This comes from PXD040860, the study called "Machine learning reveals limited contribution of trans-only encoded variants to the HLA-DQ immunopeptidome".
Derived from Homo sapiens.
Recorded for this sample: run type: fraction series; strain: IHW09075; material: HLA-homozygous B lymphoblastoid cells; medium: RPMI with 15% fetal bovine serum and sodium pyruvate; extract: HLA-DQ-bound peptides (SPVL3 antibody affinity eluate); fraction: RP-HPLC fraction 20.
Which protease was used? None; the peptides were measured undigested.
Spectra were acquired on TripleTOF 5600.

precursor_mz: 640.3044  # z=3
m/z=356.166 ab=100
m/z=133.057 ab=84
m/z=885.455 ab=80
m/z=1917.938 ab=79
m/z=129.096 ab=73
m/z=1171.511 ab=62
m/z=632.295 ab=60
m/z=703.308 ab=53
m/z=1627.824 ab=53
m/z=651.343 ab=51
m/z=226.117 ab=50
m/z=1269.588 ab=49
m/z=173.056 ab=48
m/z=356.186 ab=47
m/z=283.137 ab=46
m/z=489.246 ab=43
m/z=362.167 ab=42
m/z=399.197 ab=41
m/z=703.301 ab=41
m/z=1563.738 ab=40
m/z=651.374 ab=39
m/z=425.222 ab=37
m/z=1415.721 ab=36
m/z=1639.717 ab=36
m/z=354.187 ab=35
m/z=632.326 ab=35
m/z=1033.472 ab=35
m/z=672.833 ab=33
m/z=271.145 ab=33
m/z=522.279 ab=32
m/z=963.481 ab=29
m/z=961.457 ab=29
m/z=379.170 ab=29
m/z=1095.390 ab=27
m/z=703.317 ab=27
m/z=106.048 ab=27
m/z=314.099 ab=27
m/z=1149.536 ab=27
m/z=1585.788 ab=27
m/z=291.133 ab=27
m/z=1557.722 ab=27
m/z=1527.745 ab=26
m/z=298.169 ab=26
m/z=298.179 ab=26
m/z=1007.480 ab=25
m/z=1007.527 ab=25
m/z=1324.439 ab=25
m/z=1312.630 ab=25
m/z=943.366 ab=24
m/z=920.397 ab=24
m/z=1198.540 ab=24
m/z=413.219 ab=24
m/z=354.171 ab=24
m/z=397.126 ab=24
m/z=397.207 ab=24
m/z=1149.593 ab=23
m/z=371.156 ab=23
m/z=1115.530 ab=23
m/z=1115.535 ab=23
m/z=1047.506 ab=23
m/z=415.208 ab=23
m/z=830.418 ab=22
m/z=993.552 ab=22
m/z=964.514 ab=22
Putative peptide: SPIPGAGAYADDTAGAAAATGN (highly likely, 90%)
Elemental formula: C80H123N23O32
Calculated monoisotopic mass: 1917.8704 Da
Intensity explained: 31%
Backbone bonds with an ion: 9 of 21
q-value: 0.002
Precursor neutral mass: 1917.891 Da
Residues whose order the peaks leave open: S1-I3, P4-A8, Y9-A10, G15-A18, T20-G21
Peak identities:
mz,ion
133.057,y1
173.056,y2-NH3
226.117,internal PGA
271.145,internal AGAA
283.137,internal PGAG
291.133,y3
298.179,b3
362.167,y4
415.208,y5-H2O
632.295,y8
651.343,b8
703.317,y9
885.455,b10
1115.530,b12
1198.540,b13-H2O
1269.588,b14-H2O
1557.722,b18